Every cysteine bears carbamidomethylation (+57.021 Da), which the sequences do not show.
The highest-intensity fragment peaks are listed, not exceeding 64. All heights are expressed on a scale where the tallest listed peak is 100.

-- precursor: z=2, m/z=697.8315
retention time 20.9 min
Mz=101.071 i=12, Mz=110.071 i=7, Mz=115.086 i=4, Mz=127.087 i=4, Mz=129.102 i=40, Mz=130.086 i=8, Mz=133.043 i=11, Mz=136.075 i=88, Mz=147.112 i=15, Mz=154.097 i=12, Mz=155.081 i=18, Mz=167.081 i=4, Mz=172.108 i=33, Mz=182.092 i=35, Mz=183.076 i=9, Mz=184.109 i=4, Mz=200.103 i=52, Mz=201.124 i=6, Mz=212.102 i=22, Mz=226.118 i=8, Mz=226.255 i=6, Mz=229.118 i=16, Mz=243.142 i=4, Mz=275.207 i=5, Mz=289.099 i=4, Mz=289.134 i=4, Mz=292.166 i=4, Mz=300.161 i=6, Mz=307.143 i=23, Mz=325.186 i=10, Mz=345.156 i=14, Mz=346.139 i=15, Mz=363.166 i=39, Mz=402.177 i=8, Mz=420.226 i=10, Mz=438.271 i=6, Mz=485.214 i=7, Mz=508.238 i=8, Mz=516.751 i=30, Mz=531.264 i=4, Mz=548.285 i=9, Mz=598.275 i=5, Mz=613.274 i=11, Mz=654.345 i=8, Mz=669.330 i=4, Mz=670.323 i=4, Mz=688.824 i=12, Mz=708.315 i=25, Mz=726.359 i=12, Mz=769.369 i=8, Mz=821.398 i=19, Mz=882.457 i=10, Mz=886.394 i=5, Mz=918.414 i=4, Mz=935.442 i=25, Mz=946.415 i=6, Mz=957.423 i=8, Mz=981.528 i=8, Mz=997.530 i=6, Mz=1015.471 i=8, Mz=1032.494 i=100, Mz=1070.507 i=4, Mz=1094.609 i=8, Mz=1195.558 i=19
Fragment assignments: 147.112 = y1 +K, 307.143 = y2 +C, 420.226 = y3 +L, 548.285 = y4 +Q, 708.315 = y5 +C, 821.398 = y6 +L, 935.442 = y7 +N, 1032.494 = y8 +P, 516.751 = y8 2+, 1195.558 = y9 +Y, 200.103 = b2 +QA, 363.166 = b3 +Y, 129.102 = y1-H2O, 130.086 = y1-NH3, 289.134 = y2-H2O, 531.264 = y4-NH3, 918.414 = y7-NH3, 1015.471 = y8-NH3, 508.238 = y8-NH3 2+, 182.092 = b2-H2O, 183.076 = b2-NH3, 345.156 = b3-H2O, 346.139 = b3-NH3, 669.330 = b6-H2O, 670.323 = b6-NH3, 957.423 = b8-H2O, 1070.507 = b9-H2O, 101.071 = a1, 172.108 = a2, 688.824 = precursor-H2O 2+, 184.109 = internal PN-CO, 212.102 = internal PN, 325.186 = internal PNL, 402.177 = internal LCQ, 485.214 = internal PNLC, 613.274 = internal PNLCQ, 726.359 = internal PNLCQL, 133.043 = immonium C(cam), 136.075 = immonium Y
ID: QAYPNLCQLCK [almost certain, 99%]
Chemical formula: C59H95N17O18S2; Monoisotopic mass: 1393.6482 Da; Mass error: +0.1 ppm; Matched intensity: 81%; Neutral mass: 1393.648 Da
Likely co-fragmented peptide: IDALNENKVLVLDTDYKK [z=3] - 229.118 = b2, 275.207 = y2, 438.271 = y3, 654.345 = y5, 769.369 = y6, 882.457 = y7, 981.528 = y8, 997.530 = b9, 1094.609 = y9

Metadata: The proteins had been digested by trypsin. Spectra from Orbitrap Exploris 480.